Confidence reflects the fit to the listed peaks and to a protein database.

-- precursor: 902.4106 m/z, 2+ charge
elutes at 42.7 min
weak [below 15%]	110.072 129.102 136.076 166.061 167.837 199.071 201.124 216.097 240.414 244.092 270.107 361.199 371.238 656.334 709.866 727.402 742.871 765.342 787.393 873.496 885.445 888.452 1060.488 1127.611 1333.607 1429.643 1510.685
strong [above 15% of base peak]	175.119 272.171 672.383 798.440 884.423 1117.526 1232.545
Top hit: ADIGNTDGGN[+0.9840]TDPTLWR
Match probability: 95%
Modifications: deamidation on N10
Calculated mass: 1802.8071 Da
Precursor mass error: -0.3 ppm
Matched intensity: 60%
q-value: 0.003
Protein: 18S rRNA aminocarboxypropyltransferase (LOC409232, A0A7M7IGX4)
Position in protein: 131-147
Fragment annotation: y1 175.119; y2 361.199; y5 672.383; y7 888.452; y9 1060.488; y10 1117.526; y11 1232.545; y12 1333.607; y13-H2O 1429.643; internal NT 216.097

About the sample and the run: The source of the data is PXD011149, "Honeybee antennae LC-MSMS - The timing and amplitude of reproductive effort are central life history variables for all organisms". The sample originates from Apis mellifera. Proteins were cut into peptides with trypsin. What were the spectra measured on? Q Exactive.